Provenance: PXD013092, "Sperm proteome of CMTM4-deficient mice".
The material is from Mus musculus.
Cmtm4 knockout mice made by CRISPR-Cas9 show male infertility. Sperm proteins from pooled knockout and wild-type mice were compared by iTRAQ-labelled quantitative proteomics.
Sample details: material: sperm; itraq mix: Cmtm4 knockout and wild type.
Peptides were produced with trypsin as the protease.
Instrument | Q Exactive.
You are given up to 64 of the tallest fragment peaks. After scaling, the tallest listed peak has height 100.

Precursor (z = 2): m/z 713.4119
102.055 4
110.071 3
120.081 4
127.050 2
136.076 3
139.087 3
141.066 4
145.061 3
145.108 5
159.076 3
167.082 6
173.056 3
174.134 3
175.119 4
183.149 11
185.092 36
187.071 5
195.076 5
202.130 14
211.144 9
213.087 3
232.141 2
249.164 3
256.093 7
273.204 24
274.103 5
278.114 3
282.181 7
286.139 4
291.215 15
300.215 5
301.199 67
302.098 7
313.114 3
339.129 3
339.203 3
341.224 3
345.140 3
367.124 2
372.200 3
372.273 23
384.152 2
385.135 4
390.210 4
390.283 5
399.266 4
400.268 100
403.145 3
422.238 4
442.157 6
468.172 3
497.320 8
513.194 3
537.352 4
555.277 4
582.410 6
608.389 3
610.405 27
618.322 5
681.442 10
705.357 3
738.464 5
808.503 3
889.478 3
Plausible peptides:
1. [+144.1021]-SASIDSLAFVK[+144.1021] (prob. 90%)
Mods: an iTRAQ 4-plex tag on the N-terminus and an iTRAQ 4-plex tag on K11
Precursor error: -1.8 ppm
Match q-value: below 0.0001
Protein: Carnitine O-acetyltransferase (Crat, P47934)
Protein's organism: Mus musculus
Observed mass: 1424.809 Da
Stretches of unproven order: A2-S3, I4-D5
Fragment annotation: Imm-F (120.081); tag ion (145.108); b1 (232.141); y1-H2O (273.204); y1 (291.215); b3-H2O (372.200); y2-H2O (372.273); b3 (390.210); y2 (390.283); y3 (537.352); y4 (608.389); b5 (618.322); b6 (705.357); y6 (808.503); b8 (889.478)